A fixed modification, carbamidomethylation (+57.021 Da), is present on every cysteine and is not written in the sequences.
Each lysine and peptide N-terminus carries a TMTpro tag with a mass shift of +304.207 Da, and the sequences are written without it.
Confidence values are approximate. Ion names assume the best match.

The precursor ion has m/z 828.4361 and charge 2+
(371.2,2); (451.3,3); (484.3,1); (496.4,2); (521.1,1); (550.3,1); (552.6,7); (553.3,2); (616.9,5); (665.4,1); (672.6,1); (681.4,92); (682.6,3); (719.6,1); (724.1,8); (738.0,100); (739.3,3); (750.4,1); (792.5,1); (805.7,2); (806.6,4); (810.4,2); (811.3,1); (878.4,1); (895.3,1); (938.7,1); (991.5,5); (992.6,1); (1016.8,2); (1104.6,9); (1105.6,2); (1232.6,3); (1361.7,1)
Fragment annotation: b2+ (550.3) | b4+ (750.4) | b5+ (878.4) | b6+ (991.5) | b6+ isotope (992.6) | b7+ (1104.6) | b7+ isotope (1105.6) | b8+ (1232.6) | b9+ (1361.7)
Candidates, best first:
- NMAEQIIQEIY | 90%
Formula: C67[13C]7H119N15[15N]2O23S | Error: +0.9 ppm | Share of listed intensity explained: 9% | Bond coverage: 7 of 10 | Protein's organism: Homo sapiens | Cleavage: one end was not made by the enzyme | Order not shown by the fragments: N1-M2, A3-E4, I10-Y11

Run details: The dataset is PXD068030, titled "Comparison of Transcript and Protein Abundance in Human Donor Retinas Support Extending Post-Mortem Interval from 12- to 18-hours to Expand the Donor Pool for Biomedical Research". organism=Homo sapiens. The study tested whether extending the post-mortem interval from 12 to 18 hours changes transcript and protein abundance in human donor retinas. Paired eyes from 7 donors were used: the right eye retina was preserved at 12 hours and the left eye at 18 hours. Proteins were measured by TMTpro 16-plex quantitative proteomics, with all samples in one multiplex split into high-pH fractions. The sample: material: retina (macular punch inferior to fovea); mixed in multiplex: post-mortem interval 12 h and 18 h, 7 donors; fraction: high pH fraction 22% acetonitrile. The proteins were cleaved with trypsin. Fragmentation: CID; instrument: Orbitrap Eclipse. Fragment masses are of low resolution, good to about 0.5 m/z.